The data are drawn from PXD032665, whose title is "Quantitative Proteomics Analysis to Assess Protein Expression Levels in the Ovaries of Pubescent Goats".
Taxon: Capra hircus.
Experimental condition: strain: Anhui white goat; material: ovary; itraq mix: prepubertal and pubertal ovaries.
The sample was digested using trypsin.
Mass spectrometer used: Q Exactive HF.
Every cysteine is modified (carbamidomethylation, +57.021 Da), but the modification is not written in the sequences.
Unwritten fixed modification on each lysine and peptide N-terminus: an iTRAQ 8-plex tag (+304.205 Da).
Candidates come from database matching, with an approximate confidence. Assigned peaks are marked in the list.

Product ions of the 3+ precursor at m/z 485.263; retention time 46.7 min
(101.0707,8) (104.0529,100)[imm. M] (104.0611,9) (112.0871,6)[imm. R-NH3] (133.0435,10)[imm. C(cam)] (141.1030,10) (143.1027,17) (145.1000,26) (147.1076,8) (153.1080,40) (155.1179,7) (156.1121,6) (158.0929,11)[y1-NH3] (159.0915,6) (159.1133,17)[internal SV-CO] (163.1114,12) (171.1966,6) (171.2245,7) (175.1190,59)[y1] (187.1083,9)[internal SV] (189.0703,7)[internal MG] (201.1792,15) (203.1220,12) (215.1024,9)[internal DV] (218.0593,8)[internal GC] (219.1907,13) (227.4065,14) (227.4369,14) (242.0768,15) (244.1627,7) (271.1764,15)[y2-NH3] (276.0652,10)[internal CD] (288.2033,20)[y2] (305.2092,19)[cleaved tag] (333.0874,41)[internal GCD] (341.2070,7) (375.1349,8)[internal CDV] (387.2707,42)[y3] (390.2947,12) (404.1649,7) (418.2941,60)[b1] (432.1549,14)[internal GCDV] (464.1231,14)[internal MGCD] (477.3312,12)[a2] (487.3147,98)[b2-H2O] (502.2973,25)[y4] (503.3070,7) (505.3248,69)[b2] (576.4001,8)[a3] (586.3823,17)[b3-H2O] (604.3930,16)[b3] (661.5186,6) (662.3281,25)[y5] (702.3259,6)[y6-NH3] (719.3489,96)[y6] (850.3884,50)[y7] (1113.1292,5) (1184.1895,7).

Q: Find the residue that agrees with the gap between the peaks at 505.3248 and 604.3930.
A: The observed gap, 99.0682, agrees with the residue mass of valine (V), 99.0684.

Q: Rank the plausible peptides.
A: LSVMGCDVLR (prob. 0.99)

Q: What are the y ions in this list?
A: y1, y2, y3, y4, y5, y6 and y7.